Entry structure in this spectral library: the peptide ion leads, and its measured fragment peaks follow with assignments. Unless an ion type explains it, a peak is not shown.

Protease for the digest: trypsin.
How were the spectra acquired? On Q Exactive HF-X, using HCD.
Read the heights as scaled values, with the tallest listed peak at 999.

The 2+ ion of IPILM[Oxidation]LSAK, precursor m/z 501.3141
<peaks>
1. (888.533, 210) [y8+]
2. (824.532, 110) [y8-CH4SO+]
3. (791.478, 243) [y7+]
4. (727.481, 116) [y7-CH4SO+]
5. (678.393, 395) [y6+]
6. (614.395, 150) [y6-CH4SO+]
7. (584.353, 30) [b5+]
8. (565.307, 83) [y5+]
9. (444.770, 999) [y8++]
10. (418.272, 39) [y4+]
11. (412.771, 188) [y8-CH4SO++]
12. (324.232, 53) [b3+]
13. (305.185, 37) [y3+]
14. (218.153, 31) [y2+]
15. (211.147, 271) [b2+]
16. (201.126, 27) [y2-NH3+]
17. (200.142, 69) [y2-H2O+]
18. (183.151, 436) [a2+]
19. (147.115, 78) [y1+]
20. (130.088, 45) [y1-NH3+]
21. (129.104, 74) [y1-H2O+]
22. (104.054, 43) [imm. M]
</peaks>
Confidence in the match: 0.99